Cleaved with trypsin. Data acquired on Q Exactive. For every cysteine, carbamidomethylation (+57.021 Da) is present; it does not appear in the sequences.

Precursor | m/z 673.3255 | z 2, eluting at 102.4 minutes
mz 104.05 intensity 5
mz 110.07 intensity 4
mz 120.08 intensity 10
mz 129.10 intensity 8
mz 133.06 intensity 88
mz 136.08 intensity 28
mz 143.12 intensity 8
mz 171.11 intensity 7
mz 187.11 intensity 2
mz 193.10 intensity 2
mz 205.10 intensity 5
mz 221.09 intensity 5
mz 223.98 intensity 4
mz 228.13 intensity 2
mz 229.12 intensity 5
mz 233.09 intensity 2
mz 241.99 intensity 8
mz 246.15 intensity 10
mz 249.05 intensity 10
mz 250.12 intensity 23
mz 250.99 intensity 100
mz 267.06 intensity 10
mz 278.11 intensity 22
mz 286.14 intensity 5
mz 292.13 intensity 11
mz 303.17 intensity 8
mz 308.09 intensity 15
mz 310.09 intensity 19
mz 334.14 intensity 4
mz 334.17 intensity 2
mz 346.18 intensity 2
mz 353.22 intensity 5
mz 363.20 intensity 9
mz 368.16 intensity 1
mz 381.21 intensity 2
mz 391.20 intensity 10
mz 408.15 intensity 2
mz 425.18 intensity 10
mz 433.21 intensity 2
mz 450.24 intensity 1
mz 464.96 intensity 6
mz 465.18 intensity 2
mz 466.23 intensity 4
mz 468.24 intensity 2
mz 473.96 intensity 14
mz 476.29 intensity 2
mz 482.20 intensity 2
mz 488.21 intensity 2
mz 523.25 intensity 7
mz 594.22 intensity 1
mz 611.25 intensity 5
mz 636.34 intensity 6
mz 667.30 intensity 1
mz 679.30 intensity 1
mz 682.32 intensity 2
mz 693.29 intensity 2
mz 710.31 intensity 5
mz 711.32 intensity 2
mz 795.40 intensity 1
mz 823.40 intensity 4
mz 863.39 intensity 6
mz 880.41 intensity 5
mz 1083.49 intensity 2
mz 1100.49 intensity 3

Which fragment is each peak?
133.06 → y1 +N
246.15 → y2 +L
303.17 → y3 +G
466.23 → y4 +Y
523.25 → y5 +G
636.34 → y6 +L
278.11 → b2 +NY
425.18 → b3 +F
482.20 → b4 +G
611.25 → b5 +E
710.31 → b6 +V
823.40 → b7 +L
880.41 → b8 +G
228.13 → y2-H2O
229.12 → y2-NH3
286.14 → y3-NH3
408.15 → b3-NH3
465.18 → b4-NH3
594.22 → b5-NH3
693.29 → b6-NH3
863.39 → b8-NH3
1083.49 → b10-NH3
250.12 → a2
682.32 → a6
143.12 → internal LG-CO
171.11 → internal LG
193.10 → internal GY-CO
205.10 → internal FG
221.09 → internal GY
334.14 → internal FGE
334.17 → internal LGY
368.16 → internal YFG
391.20 → internal LGYG
433.21 → internal FGEV
120.08 → F immonium
136.08 → Y immonium

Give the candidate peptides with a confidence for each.
NYFGEVLGYGLN (confidence 99%)